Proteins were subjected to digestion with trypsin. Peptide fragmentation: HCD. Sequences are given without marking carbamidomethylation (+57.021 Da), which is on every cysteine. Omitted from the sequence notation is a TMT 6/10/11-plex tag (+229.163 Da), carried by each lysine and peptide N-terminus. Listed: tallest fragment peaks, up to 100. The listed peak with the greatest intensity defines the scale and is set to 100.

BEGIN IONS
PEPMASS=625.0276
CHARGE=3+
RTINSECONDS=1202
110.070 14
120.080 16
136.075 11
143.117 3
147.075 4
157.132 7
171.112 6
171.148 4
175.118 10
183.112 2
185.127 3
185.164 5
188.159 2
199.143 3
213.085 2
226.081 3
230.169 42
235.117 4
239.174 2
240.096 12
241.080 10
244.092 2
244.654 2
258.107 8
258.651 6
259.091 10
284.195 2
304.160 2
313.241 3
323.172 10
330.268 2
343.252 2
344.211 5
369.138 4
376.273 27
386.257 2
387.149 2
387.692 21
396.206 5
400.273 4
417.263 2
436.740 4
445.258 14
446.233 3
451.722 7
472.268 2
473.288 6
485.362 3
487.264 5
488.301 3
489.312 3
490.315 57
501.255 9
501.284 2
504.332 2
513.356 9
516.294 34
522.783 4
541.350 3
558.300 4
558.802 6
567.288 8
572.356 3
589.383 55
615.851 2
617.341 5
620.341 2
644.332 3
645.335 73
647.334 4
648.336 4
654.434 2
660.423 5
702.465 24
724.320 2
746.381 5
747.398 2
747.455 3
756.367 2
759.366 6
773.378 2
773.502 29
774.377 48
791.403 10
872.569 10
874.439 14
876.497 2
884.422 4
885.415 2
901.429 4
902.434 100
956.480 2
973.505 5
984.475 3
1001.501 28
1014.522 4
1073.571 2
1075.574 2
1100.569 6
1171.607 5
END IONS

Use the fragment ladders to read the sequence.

The precursor's neutral mass is 1872.061 Da, given m/z 625.0276 and charge 3+.

y series, read from the C-terminus, beginning at water plus a proton (19.018):
y1 376.273: +357.255 = K(+229.16)
y2 490.315: +114.042 = N
y3 589.383: +99.068 = V
y4 702.465: +113.082 = L/I
y5 773.502: +71.037 = A
y6 872.569: +99.067 = V
From: last y ion; to: whole peptide (MH+); difference: 1000.50 = an open gap

Reading from the N-terminal end, the b series starts at a proton (1.007):
b1 344.211: +343.204 = N with the terminal +229.16
b2 445.258: +101.047 = T
b3 516.294: +71.036 = A
b4 645.335: +129.041 = E
b5 774.377: +129.042 = E
b6 902.434: +128.057 = Q
b7 1001.501: +99.067 = V
b8 1100.569: +99.068 = V
b9 1171.607: +71.038 = A

The peptide comes out as NTAEEQVVAIVNK, calculated mass 1872.072 Da. Caveat: nothing in these steps tells L from I.

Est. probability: 0.99
Matched peaks: 376.27: y1; 490.32: y2; 589.38: y3; 702.47: y4; 773.50: y5; 872.57: y6; 344.21: b1; 445.26: b2; 516.29: b3; 645.34: b4; 774.38: b5; 902.43: b6; 1001.50: b7; 1100.57: b8; 1171.61: b9; 473.29: y2-NH3; 572.36: y3-NH3; 756.37: b5-H2O; 884.42: b6-H2O; 885.42: b6-NH3; 984.48: b7-NH3; 417.26: a2; 488.30: a3; 617.34: a4; 746.38: a5; 874.44: a6; 973.51: a7; 143.12: internal-VA-CO; 157.13: internal-AI-CO; 171.11: internal-VA; 171.15: internal-VV-CO; 185.13: internal-AI; 199.14: internal-VV; 240.10: internal-EQ-H2O; 241.08: internal-EE-H2O; 258.11: internal-EQ; 259.09: internal-EE; 284.20: internal-VAI; 369.14: internal-EEQ-H2O; 387.15: internal-EEQ; 230.17: cleaved tag